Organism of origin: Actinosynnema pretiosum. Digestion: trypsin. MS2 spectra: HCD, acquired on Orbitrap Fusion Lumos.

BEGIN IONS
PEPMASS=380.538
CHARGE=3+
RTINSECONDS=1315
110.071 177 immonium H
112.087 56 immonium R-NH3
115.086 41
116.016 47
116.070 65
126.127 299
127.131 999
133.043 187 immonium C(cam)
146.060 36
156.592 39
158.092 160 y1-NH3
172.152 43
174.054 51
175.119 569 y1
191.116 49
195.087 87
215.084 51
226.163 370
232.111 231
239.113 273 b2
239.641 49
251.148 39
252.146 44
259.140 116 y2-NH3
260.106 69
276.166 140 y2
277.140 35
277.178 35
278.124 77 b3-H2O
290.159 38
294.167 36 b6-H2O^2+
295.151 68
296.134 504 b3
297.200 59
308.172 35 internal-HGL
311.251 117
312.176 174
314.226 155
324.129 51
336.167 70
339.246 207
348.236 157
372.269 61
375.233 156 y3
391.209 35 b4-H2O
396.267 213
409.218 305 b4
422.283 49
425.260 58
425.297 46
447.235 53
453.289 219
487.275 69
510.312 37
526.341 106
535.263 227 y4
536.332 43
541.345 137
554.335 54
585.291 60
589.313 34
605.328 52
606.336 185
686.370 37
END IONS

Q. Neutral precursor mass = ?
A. Evaluating 3 × (m/z − 1.00728) gives 1138.592 Da.

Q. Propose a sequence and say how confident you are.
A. THGLPVC(cam)VTR
Confidence in the match: 99%
Competing matches: none

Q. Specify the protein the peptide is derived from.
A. dTDP-glucose 4,6-dehydratase (rfbB, A0AA45R2A3), residues 168 to 177.

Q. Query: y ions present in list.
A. y1, y2, y3 and y4.

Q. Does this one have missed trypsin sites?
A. None.